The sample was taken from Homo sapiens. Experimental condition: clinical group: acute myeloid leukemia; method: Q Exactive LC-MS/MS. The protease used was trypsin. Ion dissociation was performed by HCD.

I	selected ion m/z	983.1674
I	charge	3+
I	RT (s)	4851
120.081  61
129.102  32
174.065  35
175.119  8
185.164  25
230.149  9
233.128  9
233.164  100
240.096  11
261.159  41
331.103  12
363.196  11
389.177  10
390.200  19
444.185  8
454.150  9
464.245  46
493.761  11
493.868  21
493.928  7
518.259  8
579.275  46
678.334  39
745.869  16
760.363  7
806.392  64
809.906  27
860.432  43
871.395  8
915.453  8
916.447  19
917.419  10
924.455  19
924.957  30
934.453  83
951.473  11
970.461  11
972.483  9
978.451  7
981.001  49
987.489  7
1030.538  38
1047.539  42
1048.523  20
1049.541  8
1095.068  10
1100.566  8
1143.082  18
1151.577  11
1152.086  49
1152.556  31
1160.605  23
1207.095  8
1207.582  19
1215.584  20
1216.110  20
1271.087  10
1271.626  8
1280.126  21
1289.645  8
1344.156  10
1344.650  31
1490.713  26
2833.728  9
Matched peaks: y1 +R 175.119, y12 1490.713, y12 2+ 745.869, y13 2+ +K 809.906, y14 2+ +T 860.432, y15 2+ +Q 924.455, y16 2+ +L 981.001, y17 2+ +V 1030.538, y19 2+ +NQ 1151.577, y22 2+ +EQQ 1344.156, b2 +FL 261.159, b3 +E 390.200, b4 +Q 518.259, b6 +QN 760.363, b8 +QV 987.489, b9 +L 1100.566, y15-H2O 2+ 915.453, y16-NH3 2+ 972.483, y19-NH3 2+ 1143.082, y20-NH3 2+ 1207.095, b7-NH3 871.395, b8-NH3 970.461, a2 233.164, immonium F 120.081, y15 2+ M+1 924.957
Candidate: FLEQQNQVLQTKWELLQQM[Oxidation]NVGTR
Confidence: 90%
Modifications: oxidation on M19
Precursor error: -7.4 ppm
Explained intensity: 41%
From protein: Keratin, type II cytoskeletal 2 epidermal (KRT2, P35908)
Protein's organism: Homo sapiens
Neutral mass: 2946.480 Da
Residues the ladder does not order: F1-L2, W13-T23